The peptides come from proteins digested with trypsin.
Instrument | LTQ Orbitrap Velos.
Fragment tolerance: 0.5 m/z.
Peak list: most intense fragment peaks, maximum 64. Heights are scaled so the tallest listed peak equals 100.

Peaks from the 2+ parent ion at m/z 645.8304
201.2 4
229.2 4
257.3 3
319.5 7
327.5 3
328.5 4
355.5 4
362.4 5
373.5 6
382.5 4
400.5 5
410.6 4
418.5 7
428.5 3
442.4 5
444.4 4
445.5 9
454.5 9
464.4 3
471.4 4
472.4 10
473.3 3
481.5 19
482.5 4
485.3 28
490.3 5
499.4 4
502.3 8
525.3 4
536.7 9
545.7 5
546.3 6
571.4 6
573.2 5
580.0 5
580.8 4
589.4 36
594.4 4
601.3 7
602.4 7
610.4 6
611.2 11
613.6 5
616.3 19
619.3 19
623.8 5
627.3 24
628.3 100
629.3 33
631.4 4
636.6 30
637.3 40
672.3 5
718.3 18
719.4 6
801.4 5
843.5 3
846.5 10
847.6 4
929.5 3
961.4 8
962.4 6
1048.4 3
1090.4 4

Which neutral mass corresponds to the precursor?
Neutral mass = 2 × (m/z − 1.00728) = 1289.646 Da.

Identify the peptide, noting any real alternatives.
ISEDKVEQTGGK
Conf.: 99%
Alternatives: none in contention

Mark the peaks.
p-H2O++ at 637.3; y11++ at 589.4; y9++ at 481.5; y6+ at 619.3; y7+ at 718.3; y5-H2O+ or y9-H2O++ at 472.4; y8+ at 846.5; y10-H2O++ at 536.7; y9+ at 961.4; y6-H2O+ at 601.3; y9+ M+1 at 962.4; y7+ M+1 at 719.4; y5+ at 490.3; b5+ at 573.2; b6+ at 672.3; b7+ at 801.4; b2+ at 201.2; y8+ M+1 at 847.6; b8+ at 929.5

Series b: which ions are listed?
b2, b5, b6, b7 and b8.

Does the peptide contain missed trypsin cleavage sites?
The count is 1, after K5.

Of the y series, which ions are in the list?
y5, y6, y7, y8, y9 and y11.

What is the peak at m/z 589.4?
The peak at m/z 589.4 is the ion y11++, which here means the last 11 residues (SEDKVEQTGGK), charge 2+.